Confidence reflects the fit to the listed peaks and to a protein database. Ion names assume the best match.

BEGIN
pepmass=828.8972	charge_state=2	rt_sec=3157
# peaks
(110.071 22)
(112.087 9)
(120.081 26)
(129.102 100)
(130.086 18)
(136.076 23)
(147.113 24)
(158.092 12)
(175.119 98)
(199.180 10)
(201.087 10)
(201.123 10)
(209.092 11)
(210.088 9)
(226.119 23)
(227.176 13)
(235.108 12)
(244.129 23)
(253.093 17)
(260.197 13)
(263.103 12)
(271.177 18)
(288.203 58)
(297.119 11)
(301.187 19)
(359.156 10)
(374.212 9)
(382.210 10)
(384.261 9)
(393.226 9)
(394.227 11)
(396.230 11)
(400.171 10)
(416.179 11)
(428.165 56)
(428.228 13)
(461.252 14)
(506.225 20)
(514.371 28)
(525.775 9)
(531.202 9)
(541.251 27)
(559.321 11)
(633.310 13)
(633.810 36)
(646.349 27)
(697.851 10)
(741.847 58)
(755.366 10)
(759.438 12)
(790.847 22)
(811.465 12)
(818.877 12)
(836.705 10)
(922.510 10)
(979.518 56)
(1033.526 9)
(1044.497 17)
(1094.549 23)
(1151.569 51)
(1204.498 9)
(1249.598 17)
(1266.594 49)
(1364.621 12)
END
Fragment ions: 175.119 y1 +R; 288.203 y2 +L; 559.321 y5 +AAE; 646.349 y6 +S; 759.438 y7 +I; 922.510 y8 +Y; 979.518 y9 +G; 1094.549 y10 +N(deam); 1151.569 y11 +G; 1266.594 y12 +D; 633.810 y12++; 697.851 y13++ +K; 755.366 y14++ +D; 263.103 b2 +FD; 506.225 b4 +KD; 741.847 b14++; 158.092 y1-NH3; 271.177 y2-NH3; 235.108 a2; 201.087 internal AE; 201.123 internal IS; 244.129 internal DK; 359.156 internal DKD; 416.179 internal DKDG; 112.087 immonium R-NH3; 120.081 immonium F; 136.076 immonium Y
Proposed peptide: FDKDGN(deam)GYISAAELR (0.99)
Chemical formula: C72H109N19O26
Cleavages seen: 12 of 14
Observed mass: 1655.780 Da
Residues whose order the peaks leave open: A11-E13

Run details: The sample material stems from Homo sapiens. The sample: clinical group: histologically normal; time: adult; material: natural killer cells; extract: SDS-PAGE gel protein fractionation; method: gel fractionation, LTQ Orbitrap Elite; fraction: 22. Fragmentation: HCD.